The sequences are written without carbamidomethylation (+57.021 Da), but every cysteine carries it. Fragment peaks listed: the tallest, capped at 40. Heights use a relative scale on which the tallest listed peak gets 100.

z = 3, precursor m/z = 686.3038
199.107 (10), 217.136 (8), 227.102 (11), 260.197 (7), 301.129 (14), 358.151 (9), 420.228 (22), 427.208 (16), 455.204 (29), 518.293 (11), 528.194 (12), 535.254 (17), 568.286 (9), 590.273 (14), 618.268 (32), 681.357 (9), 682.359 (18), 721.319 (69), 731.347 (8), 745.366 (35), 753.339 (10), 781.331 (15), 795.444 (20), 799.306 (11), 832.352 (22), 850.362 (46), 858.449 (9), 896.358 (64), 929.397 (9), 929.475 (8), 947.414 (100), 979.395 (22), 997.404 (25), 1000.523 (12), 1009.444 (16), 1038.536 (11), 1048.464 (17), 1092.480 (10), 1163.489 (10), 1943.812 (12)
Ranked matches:
  IPGYHYYDTPEGEDCLK (prob. 99%)
Elemental formula: C92H129N21O31S
Calculated monoisotopic mass: 2055.8884 Da
Source protein: NADH dehydrogenase [ubiquinone] 1 alpha subcomplex subunit 11 (g.13048, A0A1B6H0T4)
Precursor neutral mass: 2055.890 Da
Fragment assignments: 199.107 [TP internal], 227.102 [PE internal], 260.197 [y2], 301.129 [YH internal], 358.151 [GYH internal], 420.228 [y3], 455.204 [PGYH internal], 528.194 [PEGED internal], 535.254 [y4], 568.286 [b5], 618.268 [PGYHY internal], 721.319 [y6], 731.347 [b6], 781.331 [PGYHYY internal], 832.352 [y7-H2O], 850.362 [y7], 929.397 [y8-H2O], 947.414 [y8], 1009.444 [b8], 1048.464 [y9], 1092.480 [b9-H2O], 1163.489 [y10], 1943.812 [y16]

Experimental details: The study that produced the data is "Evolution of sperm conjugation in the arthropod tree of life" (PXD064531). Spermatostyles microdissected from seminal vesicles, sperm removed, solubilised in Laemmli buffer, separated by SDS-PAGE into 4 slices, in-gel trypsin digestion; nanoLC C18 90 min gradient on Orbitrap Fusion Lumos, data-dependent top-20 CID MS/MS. Sample conditions: organism: Cuerna striata; material: spermatostyles (pooled from several males); extract: SDS-PAGE gel slice, in-gel tryptic digest; fraction: gel slice 4. Cleavage enzyme: trypsin. What were the spectra measured on? Orbitrap Fusion Lumos.